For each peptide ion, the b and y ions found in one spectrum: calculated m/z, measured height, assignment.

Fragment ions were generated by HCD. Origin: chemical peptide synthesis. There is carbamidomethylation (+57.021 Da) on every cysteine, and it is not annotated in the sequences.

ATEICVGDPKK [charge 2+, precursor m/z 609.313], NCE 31
'1045.535','280' y9
'916.492','430' y8
'846.366','40' b8
'803.408','829' y7
'674.318','30' b6
'643.377','270' y6
'575.249','50' b5
'573.795','120' y10²⁺
'544.309','310' y5
'523.271','100' y9²⁺
'487.287','50' y4
'458.750','60' y8²⁺
'415.219','90' b4
'402.208','60' y7²⁺
'372.261','999' y3
'302.135','300' b3
'275.208','40' y2
'173.092','190' b2
'147.113','110' y1

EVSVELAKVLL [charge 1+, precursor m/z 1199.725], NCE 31
'1068.630','310' b10
'955.546','999' b9
'856.477','140' b8
'728.383','210' b7
'657.345','140' b6
'544.261','340' b5
'472.349','150' y4
'316.150','140' b3
'229.118','80' b2

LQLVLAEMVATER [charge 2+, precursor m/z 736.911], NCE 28
'1231.672','689' y11
'1118.587','490' y10
'1019.519','999' y9
'906.435','719' y8
'898.507','10' b8
'835.398','370' y7
'767.466','30' b7
'706.355','190' y6
'638.424','30' b6
'616.339','10' y11²⁺
'575.315','110' y5
'567.386','50' b5
'476.246','150' y4
'454.302','220' b4
'405.209','80' y3
'355.234','609' b3
'304.162','10' y2
'242.150','789' b2
'175.119','40' y1